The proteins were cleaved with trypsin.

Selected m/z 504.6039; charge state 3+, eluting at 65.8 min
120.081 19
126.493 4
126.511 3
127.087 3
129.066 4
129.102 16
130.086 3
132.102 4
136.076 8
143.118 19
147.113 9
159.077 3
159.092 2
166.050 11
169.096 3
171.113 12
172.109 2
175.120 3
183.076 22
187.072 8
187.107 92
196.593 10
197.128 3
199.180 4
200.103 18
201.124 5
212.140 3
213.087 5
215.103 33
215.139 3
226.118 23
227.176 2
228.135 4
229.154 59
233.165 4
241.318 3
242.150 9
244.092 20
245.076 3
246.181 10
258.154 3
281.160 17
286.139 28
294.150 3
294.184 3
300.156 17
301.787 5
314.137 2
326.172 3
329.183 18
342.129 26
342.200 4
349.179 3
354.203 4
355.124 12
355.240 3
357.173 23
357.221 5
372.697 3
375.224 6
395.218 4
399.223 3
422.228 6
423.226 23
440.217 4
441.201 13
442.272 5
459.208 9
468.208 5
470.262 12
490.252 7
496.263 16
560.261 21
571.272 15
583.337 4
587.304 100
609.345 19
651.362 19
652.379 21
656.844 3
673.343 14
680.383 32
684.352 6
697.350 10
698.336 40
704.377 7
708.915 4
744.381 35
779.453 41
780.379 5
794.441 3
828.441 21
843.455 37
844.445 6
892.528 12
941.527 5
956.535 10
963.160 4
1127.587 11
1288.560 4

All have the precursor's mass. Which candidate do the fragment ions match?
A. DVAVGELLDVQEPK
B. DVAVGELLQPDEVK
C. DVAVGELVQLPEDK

The answer is B. Tally of matched b and y ions: 9 for A, 13 for B and 8 for C.

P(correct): 99%
Assigned peaks: y1-H2O (129.102), y1-NH3 (130.086), y1 (147.113), a2 (187.107), b2 (215.103), internal AVG (228.135), y2-NH3 (229.154), y2 (246.181), b3 (286.139), y5²⁺ (294.150), internal GEL (300.156), internal PDE (342.129), y6-H2O²⁺ (349.179), internal AVGE (357.173), y3 (375.224), internal VGEL (399.223), internal PDEV (441.201), y4 (490.252), b6 (571.272), y5 (587.304), b7 (684.352), y6-H2O (697.350), y6-NH3 (698.336), y7 (828.441), y8 (941.527), y10 (1127.587)